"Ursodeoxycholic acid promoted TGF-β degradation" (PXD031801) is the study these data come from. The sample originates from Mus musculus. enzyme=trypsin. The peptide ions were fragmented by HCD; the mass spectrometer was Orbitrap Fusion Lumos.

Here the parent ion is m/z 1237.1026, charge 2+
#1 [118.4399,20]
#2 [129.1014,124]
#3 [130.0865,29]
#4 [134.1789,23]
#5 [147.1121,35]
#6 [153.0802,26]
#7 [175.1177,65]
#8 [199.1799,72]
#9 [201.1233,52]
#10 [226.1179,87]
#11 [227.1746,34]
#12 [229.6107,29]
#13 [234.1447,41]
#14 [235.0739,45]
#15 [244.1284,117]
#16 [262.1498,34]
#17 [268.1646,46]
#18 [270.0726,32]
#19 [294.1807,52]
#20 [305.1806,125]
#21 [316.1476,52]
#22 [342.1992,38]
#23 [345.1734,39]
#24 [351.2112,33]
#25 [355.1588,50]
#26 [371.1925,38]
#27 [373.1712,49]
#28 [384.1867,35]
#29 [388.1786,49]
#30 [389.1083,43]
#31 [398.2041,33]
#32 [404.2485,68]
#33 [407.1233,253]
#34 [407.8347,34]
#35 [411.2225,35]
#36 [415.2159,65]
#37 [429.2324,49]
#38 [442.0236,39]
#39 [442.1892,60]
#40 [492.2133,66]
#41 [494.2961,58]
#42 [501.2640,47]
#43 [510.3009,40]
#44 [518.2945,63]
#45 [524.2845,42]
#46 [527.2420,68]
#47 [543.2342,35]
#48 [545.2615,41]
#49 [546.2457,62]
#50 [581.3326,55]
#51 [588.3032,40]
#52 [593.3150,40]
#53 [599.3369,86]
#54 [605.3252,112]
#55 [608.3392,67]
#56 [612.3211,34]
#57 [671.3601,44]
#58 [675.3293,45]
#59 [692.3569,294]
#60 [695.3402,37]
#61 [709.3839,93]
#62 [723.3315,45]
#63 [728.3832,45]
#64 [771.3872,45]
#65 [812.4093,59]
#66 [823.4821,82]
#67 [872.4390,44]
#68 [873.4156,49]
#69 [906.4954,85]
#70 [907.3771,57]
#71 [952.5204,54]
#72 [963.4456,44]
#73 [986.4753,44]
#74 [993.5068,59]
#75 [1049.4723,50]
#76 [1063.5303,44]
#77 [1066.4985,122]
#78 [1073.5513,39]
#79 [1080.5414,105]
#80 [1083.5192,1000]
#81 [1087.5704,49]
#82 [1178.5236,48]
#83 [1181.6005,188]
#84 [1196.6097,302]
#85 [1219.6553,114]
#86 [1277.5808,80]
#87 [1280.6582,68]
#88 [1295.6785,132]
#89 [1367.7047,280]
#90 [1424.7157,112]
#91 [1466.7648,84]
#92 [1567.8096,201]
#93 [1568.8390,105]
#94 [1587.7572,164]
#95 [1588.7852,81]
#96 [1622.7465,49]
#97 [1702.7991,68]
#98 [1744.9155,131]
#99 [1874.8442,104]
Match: IIDKEGDDYEVIPNSNFYVSR
Assignment confidence: 65%
Lower-ranked matches: IIDKEGDDYEVLPNSNFYVSR (30%)
The I/L forms fit the peaks equally well.
Measured neutral mass: 2472.191 Da
Fragment assignments under the best match:
y1	175.1177
a2	199.1799
b2	227.1746
y2	262.1498
b3	342.1992
int. DKE-H2O	355.1588
int. DKE	373.1712
y4	524.2845
b5-H2O	581.3326
b5	599.3369
y5	671.3601
b7	771.3872
y7	872.4390
y8	986.4753
b9	1049.4723
y18^2+	1066.4985
y9	1083.5192
b10	1178.5236
y10	1196.6097
b11	1277.5808
y11	1295.6785
y12	1424.7157
y13	1587.7572
y14	1702.7991
y16	1874.8442
Probable second peptide in the scan: M[+15.9949]SGDLSSNVTVSVTSSTISSNVASK, 2+, precursor 1237.59. Ions: y1 147.1121, y2 234.1447, b2 235.0739, y3 305.1806, y4 404.2485, b4 407.1233, y5 518.2945, y6 605.3252, y7 692.3569, b9 907.3771, y12 1181.6005, y13 1280.6582, y14 1367.7047, y15 1466.7648, y16 1567.8096